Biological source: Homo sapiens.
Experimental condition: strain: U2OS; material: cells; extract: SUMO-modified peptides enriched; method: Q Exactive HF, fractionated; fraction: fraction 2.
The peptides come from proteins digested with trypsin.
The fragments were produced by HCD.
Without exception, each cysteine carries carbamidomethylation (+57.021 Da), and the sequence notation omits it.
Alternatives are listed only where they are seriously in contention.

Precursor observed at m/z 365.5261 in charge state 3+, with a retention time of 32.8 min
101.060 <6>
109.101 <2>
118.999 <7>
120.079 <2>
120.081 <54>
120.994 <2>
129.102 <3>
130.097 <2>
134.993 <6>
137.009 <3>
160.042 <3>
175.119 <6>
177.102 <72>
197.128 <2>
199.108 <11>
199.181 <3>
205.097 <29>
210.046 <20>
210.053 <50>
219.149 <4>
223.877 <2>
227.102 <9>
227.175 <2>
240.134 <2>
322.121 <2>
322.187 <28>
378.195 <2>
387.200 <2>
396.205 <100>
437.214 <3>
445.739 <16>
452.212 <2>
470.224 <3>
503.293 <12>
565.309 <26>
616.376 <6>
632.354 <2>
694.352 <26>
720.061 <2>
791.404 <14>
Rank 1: GFVPEKN[+0.9840]FR (99%)
Mods: deamidation on N7 | Elemental formula: C51H75N13O14 | Calculated mass: 1093.5556 Da | Precursor mass error: +0.8 ppm | Explained intensity: 73% | Organism: Homo sapiens | Precursor neutral mass: 1093.556 Da | Residues the ladder does not order: G1-F2
Fragment assignments:
120.081	imm F
175.119	y1
177.102	a2
197.128	int. VP
199.108	int. PE-CO
205.097	b2
227.102	int. PE
322.187	y2
396.205	y6^2
437.214	y3
445.739	y7^2
452.212	b8-NH3^2
470.224	int. PEKN[+0.9840]
565.309	y4
694.352	y5
791.404	y6